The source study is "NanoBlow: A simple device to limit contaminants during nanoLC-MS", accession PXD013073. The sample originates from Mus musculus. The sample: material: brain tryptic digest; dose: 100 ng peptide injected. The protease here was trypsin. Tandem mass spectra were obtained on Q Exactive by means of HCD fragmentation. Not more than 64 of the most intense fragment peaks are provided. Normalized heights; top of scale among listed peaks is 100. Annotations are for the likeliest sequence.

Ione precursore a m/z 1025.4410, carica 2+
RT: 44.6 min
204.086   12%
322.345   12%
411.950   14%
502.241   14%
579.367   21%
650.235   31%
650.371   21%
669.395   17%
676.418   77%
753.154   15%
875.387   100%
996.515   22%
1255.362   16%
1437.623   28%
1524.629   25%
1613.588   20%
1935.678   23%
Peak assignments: 579.37 is y5, 676.42 is y6, 875.39 is y17++, 1437.62 is y13
Proposed sequence: GDQPGASGDN(+0.98)DDDEPPPLPR
Conf.: 80%
Alternatives: something unlisted (confidence 20%)